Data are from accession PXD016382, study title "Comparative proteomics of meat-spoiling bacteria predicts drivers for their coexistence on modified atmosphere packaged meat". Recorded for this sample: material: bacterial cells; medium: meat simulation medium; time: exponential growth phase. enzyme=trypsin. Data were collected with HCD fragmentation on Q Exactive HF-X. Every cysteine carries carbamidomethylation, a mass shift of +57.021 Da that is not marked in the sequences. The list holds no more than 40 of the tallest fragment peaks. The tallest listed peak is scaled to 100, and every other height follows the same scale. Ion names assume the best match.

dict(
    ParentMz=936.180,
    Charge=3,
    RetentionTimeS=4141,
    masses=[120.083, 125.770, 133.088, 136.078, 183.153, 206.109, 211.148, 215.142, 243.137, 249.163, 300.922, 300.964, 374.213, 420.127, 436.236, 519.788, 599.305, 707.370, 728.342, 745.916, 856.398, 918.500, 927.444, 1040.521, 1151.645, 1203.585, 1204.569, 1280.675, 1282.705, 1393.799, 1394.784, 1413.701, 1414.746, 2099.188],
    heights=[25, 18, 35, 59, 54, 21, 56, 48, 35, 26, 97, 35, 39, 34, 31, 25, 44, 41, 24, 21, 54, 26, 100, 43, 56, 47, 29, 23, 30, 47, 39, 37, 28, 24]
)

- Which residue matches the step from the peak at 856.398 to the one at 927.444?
  The residue mass of alanine (A) is 71.037, which matches the gap of 71.046.

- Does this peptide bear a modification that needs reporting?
  No modifications to list.

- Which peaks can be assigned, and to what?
  y4 436.24, y5 599.31, y6 728.34, y7 856.40, y8 927.44, y9 1040.52, y10 1203.59, y12 1413.70, y12++ 707.37, y22++ 1282.71, b2 243.14, b10 1151.65, b11 1280.68, b12 1393.80, b13++ 745.92, a2 215.14, int PI-CO 183.15, int PI 211.15, int PLY 374.21, imm F 120.08, imm Y 136.08

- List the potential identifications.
  IEPIITLSHFEIPLYIAQEYGGFR
Reliability: 99%

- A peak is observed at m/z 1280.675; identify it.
  The identity of the m/z 1280.675 peak is b11: the first 11 residues (IEPIITLSHFE), charge 1+.

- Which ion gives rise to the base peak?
  m/z: 927.444 | Ion: y8 | Description: the last 8 residues (AQEYGGFR), charge 1+

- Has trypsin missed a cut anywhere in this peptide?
  There are none.